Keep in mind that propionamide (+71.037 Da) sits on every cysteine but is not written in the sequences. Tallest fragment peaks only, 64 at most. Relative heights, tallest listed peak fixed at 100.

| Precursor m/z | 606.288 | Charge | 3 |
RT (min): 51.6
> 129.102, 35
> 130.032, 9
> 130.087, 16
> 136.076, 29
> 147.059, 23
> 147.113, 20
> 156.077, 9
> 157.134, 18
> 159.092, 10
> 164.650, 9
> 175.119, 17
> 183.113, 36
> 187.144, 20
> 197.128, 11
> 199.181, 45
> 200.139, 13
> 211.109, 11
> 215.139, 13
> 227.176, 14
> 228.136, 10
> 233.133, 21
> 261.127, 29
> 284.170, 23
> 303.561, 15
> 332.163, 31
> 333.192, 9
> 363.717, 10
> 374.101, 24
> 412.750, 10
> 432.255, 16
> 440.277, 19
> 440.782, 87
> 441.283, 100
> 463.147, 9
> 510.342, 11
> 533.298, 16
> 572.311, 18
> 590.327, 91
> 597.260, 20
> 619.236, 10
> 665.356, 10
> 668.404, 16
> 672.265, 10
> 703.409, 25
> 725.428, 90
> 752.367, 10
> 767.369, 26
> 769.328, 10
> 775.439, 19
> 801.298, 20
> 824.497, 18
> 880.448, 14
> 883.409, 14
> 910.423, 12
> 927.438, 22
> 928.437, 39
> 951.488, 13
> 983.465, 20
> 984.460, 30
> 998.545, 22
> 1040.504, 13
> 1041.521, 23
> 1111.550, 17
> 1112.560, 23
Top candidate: QVEDM[Oxidation]AECVGSALLHK (0.99)
Modified residues: oxidation on M5; Molecular formula: C75H125N21O27S2; Calculated mass: 1815.8495 Da; Share of listed intensity explained: 24%; Bond coverage: 9 of 15; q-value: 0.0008; Measured neutral mass: 1815.842 Da
Peak annotations: [(725.428, "y7"), (129.102, "y1-18"), (284.170, "y2"), (998.545, "y9"), (147.113, "y1"), (801.298, "b7-18"), (824.497, "y8"), (668.404, "y6"), (130.087, "y1-17"), (200.139, "a2"), (510.342, "y4"), (211.109, "b2-17"), (228.136, "b2"), (672.265, "b6-18"), (412.750, "y8^2"), (619.236, "b5"), (463.147, "int(EDM[Oxidation]A)")]

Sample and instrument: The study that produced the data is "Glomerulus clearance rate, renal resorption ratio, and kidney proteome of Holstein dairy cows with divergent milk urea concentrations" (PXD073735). The sample was taken from Bos taurus. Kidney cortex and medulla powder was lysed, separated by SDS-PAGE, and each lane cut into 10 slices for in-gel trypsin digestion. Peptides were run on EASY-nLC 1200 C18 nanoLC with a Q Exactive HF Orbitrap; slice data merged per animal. Sample details: strain: German Holstein; material: kidney cortex and medulla; medium: total mixed ration, 15% crude protein. Proteolysis was carried out with trypsin. The spectra were recorded on Q Exactive HF.